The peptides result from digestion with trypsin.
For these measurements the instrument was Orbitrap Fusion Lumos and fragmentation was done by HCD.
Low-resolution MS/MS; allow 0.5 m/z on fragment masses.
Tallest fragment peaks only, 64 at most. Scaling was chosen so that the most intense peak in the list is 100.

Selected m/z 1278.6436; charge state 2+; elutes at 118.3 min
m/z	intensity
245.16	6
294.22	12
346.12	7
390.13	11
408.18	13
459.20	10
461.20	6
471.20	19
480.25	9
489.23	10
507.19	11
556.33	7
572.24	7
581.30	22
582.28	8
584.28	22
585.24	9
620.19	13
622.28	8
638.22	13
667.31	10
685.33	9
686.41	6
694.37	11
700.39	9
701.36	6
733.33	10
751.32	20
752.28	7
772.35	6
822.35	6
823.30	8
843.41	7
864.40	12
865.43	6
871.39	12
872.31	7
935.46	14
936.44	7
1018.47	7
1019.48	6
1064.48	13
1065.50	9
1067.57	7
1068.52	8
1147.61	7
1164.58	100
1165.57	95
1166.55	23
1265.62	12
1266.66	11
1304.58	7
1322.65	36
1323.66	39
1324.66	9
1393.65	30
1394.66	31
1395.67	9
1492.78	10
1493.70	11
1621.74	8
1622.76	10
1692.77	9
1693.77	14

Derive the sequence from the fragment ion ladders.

The precursor is at m/z 1278.6436, its charge is 2+, and its neutral mass is 2555.273 Da.

We read the y series from the C-terminus, starting from water plus a proton (19.018):
y2 294.22: +275.20 = perhaps C(+57.02) + D, or F + K/Q, or K/Q + M(+15.99) (order unknown)
y3 480.25: +186.03 = W
y4 581.30: +101.05 = T
y5 694.37: +113.07 = L/I
y6 823.30: +128.93 = E
y8 1067.57: +244.27 = perhaps D + E, or F + P, or L/I + M, or M(+15.99) + P (order unknown)
y9 1164.58: +97.01 = P
y10 1265.62: +101.04 = T
y11 1322.65: +57.03 = G
y12 1393.65: +71.00 = A
y13 1492.78: +99.13 = V
y14 1621.74: +128.96 = E
y15 1692.77: +71.03 = A
From the last y ion to the intact peptide (MH+): 863.51 = a gap that this step does not resolve

b series, N-terminal end first, starting from the mass of a proton (1.007):
b 408.18: +407.17 = a gap that this step does not resolve
b 507.19: +99.01 = V
b 638.22: +131.03 = M
b 751.32: +113.10 = L/I
b 864.40: +113.08 = L/I
b 935.46: +71.06 = A
b 1064.48: +129.02 = E

What the steps support is [407.17]VMLLAEVAGTP[244.27]ELTW[275.20]; they leave the rest open. L = Leu or Ile.

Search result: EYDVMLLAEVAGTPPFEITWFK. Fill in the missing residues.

EYD accounts for the 407.17 gap (calc. 407.133).
PF accounts for the 244.27 gap (calc. 244.121).
FK accounts for the 275.20 gap (calc. 275.163).
The whole peptide comes to 2555.266 Da, against 2555.273 measured.

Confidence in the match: 99%
What each peak is: y2 (294.22); b3-H2O (390.13); b3 (408.18); y3 (480.25); b4-H2O (489.23); b4 (507.19); y4 (581.30); y4 iso1 (582.28); b5-H2O (620.19); b5 (638.22); y5 (694.37); b6-H2O (733.33); b6 (751.32); b6 iso1 (752.28); y6 (823.30); b7 (864.40); b7 iso1 (865.43); b8 (935.46); b8 iso1 (936.44); b9 (1064.48); b9 iso1 (1065.50); y8 (1067.57); y9-NH3 (1147.61); y9 (1164.58); y10 (1265.62); y10 iso1 (1266.66); y11-H2O (1304.58); y11 (1322.65); y12 (1393.65); y12 iso1 (1394.66); y13 (1492.78); y13 iso1 (1493.70); y14 (1621.74); y14 iso1 (1622.76); y15 (1692.77)